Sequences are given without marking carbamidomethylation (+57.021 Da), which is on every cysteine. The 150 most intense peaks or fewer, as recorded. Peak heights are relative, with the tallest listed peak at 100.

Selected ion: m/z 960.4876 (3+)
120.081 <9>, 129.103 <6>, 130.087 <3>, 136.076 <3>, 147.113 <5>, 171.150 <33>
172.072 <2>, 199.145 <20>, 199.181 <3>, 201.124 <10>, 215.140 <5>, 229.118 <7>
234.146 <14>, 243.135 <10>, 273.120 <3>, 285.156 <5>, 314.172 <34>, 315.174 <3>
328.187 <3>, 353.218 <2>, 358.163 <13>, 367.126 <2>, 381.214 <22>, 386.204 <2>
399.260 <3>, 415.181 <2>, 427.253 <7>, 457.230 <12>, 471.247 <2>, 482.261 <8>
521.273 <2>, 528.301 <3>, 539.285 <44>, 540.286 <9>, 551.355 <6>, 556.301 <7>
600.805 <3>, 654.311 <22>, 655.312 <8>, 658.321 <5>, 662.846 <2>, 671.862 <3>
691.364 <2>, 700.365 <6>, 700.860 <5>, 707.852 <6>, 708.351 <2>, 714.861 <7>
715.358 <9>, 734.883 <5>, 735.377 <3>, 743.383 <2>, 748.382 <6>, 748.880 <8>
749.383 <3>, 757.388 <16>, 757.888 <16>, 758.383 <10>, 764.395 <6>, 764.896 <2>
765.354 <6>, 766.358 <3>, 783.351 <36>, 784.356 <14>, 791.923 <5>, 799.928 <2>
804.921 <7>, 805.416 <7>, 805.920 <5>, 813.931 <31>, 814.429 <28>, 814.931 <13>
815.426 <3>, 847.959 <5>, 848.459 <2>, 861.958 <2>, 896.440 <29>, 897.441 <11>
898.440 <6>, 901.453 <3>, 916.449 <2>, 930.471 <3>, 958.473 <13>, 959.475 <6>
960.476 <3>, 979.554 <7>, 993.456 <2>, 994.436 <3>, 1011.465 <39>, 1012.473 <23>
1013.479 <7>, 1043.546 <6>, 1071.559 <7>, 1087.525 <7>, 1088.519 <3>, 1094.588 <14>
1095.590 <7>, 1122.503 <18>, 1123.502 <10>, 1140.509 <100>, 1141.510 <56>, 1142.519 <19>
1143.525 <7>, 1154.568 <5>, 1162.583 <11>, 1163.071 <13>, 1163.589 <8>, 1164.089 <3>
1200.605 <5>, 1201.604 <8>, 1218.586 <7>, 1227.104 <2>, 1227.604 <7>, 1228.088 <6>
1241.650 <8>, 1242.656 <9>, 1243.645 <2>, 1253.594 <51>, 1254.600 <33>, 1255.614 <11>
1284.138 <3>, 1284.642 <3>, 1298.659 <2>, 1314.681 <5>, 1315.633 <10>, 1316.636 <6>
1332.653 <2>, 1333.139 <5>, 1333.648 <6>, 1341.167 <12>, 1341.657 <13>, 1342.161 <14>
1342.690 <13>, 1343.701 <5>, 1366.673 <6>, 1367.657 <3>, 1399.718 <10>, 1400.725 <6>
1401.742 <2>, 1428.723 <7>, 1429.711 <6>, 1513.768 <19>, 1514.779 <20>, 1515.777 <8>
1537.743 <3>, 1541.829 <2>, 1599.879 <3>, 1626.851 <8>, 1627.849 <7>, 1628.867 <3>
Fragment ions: 147.113 [y1], 234.146 [y2], 381.214 [y3], 482.261 [y4], 539.285 [y5], 654.311 [y6], 783.351 [y7], 896.440 [y8], 1011.465 [y9], 1140.509 [y10], 1253.594 [y11], 1366.673 [y12], 1537.743 [y14], 229.118 [b2], 979.554 [b8], 1094.588 [b9], 1241.650 [b10], 1342.690 [b11], 671.862 [b11^2], 1399.718 [b12], 700.365 [b12^2], 1513.768 [b13], 757.388 [b13^2], 1626.851 [b14], 813.931 [b14^2], 129.103 [y1-H2O], 130.087 [y1-NH3], 521.273 [y5-H2O], 765.354 [y7-H2O], 993.456 [y9-H2O], 994.436 [y9-NH3], 1122.503 [y10-H2O], 662.846 [b11-H2O^2], 691.364 [b12-H2O^2], 748.382 [b13-H2O^2], 748.880 [b13-NH3^2], 804.921 [b14-H2O^2], 861.958 [b15-NH3^2], 1162.583 [b20-NH3^2], 201.124 [a2], 172.072 [GN internal], 215.140 [IE-CO internal], 243.135 [IE internal], 273.120 [TGN internal], 285.156 [GNL internal], 358.163 [IED internal], 386.204 [R[Deamidated]LD internal], 415.181 [IEDG internal], 471.247 [LIED internal], 120.081 [immonium F], 540.286 [y5+i], 655.312 [y6+i], 749.383 [b13-NH3^2+i], 757.888 [b13^2+i], 758.383 [b13^2+2i], 766.358 [y7-H2O+i], 784.356 [y7+i], 805.416 [b14-H2O^2+i], 805.920 [b14-H2O^2+2i], 814.429 [b14^2+i], 814.931 [b14^2+2i], 815.426 [b14^2+3i], 897.441 [y8+i], 898.440 [y8+2i], 1012.473 [y9+i], 1013.479 [y9+2i], 1095.590 [b9+i], 1123.502 [y10-H2O+i], 1141.510 [y10+i], 1142.519 [y10+2i], 1143.525 [y10+3i], 1242.656 [b10+i], 1254.600 [y11+i], 1255.614 [y11+2i], 1343.701 [b11+i], 1400.725 [b12+i], 1514.779 [b13+i], 1515.777 [b13+2i], 1627.849 [b14+i]
Putative peptide: DIPNLRR[Deamidated]LDFTGNLIEDIEDGTFSK, likely or DIPNLR[Deamidated]RLDFTGNLIEDIEDGTFSK, long shot
Protein match: Mimecan (OGN, P20774) | Protein positions: 141-165

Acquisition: organism=Homo sapiens. The spectra were recorded with HCD fragmentation.